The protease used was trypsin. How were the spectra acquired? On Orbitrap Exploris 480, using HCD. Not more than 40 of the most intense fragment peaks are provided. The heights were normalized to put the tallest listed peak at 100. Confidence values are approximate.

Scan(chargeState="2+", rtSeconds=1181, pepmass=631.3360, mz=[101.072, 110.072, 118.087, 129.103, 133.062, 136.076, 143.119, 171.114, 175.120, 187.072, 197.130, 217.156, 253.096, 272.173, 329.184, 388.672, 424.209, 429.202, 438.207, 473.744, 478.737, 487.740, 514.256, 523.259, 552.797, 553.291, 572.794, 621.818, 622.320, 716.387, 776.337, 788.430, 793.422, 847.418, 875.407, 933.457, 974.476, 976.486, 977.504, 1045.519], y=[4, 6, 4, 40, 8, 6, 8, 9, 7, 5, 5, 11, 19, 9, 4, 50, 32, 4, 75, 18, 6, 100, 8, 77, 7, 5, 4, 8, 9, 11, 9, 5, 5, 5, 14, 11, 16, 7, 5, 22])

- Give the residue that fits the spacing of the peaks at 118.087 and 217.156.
  Between the peaks lies a gap of 99.069, matching valine (V), for which the residue mass is 99.068.

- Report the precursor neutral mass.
  1260.657 Da; that is (m/z − 1.00728) times 2.

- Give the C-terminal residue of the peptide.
  That is valine (V).

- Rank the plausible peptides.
  DHLESHGVVAVV (99%)

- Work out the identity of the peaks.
  y_1 +V (118.087), y_2 +V (217.156), b_2 +DH (253.096), b_7 (776.337), b_7^2 (388.672), b_8 +V (875.407), b_8^2 (438.207), b_9 +V (974.476), b_9^2 (487.740), b_10 +A (1045.519), b_10^2 (523.259), b_11^2 +V (572.794), b_8-H2O^2 (429.202), b_9-H2O^2 (478.737), b_10-H2O^2 (514.256), int. VA-CO (143.119), int. VA (171.114), Imm-H (110.072)

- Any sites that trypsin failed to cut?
  No, none.

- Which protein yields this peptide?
  Heterodisulfide reductase subunit A (SAMN02745219_00967, A0A1M6DM15, Desulfofundulus thermosubterraneus), residues 910 to 921.

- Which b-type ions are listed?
  b2, b7, b8, b9, b10 and b11.

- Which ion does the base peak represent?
  The peak at m/z 487.740 is assigned to b_9^2, which represents the first 9 residues (DHLESHGVV), charge 2+.